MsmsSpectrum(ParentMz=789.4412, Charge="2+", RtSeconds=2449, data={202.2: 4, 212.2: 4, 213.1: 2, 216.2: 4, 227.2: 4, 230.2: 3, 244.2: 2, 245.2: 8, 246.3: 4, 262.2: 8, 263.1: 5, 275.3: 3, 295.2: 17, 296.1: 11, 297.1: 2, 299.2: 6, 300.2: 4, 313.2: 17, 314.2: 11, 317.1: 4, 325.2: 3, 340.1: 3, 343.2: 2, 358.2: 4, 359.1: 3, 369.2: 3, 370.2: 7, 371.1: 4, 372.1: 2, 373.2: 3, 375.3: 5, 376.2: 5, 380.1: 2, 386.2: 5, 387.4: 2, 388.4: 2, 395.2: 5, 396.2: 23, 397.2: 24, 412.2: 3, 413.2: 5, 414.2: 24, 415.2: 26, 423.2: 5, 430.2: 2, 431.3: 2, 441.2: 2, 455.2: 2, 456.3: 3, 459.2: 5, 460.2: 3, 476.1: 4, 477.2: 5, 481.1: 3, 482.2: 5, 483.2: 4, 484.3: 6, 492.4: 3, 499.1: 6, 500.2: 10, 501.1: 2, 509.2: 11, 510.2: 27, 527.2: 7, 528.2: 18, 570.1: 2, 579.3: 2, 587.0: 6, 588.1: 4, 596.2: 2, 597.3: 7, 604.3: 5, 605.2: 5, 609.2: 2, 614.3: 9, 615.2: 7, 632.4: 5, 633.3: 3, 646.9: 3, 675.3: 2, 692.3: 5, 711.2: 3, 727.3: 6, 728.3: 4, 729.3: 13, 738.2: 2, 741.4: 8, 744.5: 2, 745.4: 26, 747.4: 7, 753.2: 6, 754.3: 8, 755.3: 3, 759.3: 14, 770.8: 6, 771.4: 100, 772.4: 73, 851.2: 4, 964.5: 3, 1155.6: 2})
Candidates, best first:
#1 VDAHWELIPEIKK 0.90
Formula: C74H116N18O20; Precursor error: +4.1 ppm; Intensity explained: 6%; Protein match: Probable tRNA-dihydrouridine synthase 2 (dus2, O31546); Residues: 182-194; Organism: Bacillus subtilis; Order taken from the database: V1-H4, P9-I11
Annotated peaks: 275.3 is y(2) +KK, 614.3 is y(5) +PEI, 1155.6 is y(9), 423.2 is b(4), 609.2 is b(5) +W, 738.2 is b(6) +E, 964.5 is b(8) +LI, 500.2 is y(4)-NH3, 395.2 is a(4), 501.1 is y(4)-NH3 isotope

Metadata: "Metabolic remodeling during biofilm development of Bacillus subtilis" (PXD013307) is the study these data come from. The origin of the sample is Bacillus subtilis subsp. subtilis NCIB 3610 = ATCC 6051 = DSM 10. Digestion of the proteins employed trypsin. Which fragmentation method? HCD. Low-resolution MS/MS; allow 0.5 m/z on fragment masses.